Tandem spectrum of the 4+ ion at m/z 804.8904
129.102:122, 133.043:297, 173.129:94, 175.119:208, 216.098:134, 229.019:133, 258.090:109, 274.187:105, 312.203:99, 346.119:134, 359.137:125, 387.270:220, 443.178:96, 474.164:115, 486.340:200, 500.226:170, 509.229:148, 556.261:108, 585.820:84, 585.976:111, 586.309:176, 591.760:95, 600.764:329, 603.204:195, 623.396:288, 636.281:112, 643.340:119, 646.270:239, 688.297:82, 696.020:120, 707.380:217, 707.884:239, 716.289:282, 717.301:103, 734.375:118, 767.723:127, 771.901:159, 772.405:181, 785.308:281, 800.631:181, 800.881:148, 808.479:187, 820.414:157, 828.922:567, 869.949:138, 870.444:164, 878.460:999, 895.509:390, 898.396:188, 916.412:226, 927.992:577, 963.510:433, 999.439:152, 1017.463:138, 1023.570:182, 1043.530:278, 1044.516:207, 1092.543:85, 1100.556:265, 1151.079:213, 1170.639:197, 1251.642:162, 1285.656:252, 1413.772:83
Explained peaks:
175.119 → y1
274.187 → y2
387.270 → y3
486.340 → y4
623.396 → y5
312.203 → y5++
808.479 → y7
895.509 → y8
1023.570 → y9
1170.639 → y10
585.820 → y10++
1285.656 → y11
643.340 → y11++
1413.772 → y12
707.380 → y12++
771.901 → y13++
828.922 → y14++
878.460 → y15++
585.976 → y15+++
927.992 → y16++
963.510 → y17++
1043.530 → y18++
696.020 → y18+++
1100.556 → y19++
1151.079 → y20++
767.723 → y20+++
258.090 → b2
359.137 → b3
474.164 → b4
603.204 → b5
716.289 → b6
916.412 → b8
1017.463 → b9
820.414 → y14-NH3++
869.949 → y15-NH3++
785.308 → b7-H2O
898.396 → b8-H2O
999.439 → b9-H2O
133.043 → a1
688.297 → a6
800.631 → precursor-NH3++++
216.098 → internal TN
346.119 → internal NC(cam)A
443.178 → internal PTDE
556.261 → internal PTDEL
586.309 → y15+++ iso1
707.884 → y12++ iso1
772.405 → y13++ iso1
800.881 → precursor-NH3++++ iso1
870.444 → y15-NH3++ iso1
Top candidate: C(cam)PTDELSLTNC(cam)AVVNEKDFQSGQHVIVR [strong]
Mods: carbamidomethylation on C1 and carbamidomethylation on C11 | Molecular formula: C135H218N40O47S2 | Calculated monoisotopic mass: 3215.5339 Da | Share of listed intensity explained: 84% | Protein match: Vesicle-fusing ATPase (NSF, P46459) | Protein's organism: Homo sapiens | Neutral mass: 3215.532 Da | Order not shown by the fragments: C1-P2, S7-L8, G22-Q23

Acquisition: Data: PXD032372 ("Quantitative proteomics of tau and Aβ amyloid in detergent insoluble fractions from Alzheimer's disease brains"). Material from Homo sapiens was analysed. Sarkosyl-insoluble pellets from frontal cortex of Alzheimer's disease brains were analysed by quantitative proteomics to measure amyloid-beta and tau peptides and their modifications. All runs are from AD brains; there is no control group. Sample details: material: frontal cortex; clinical group: Alzheimer's disease. The protease used was trypsin. The spectra come from Orbitrap Eclipse, and fragmentation was by HCD.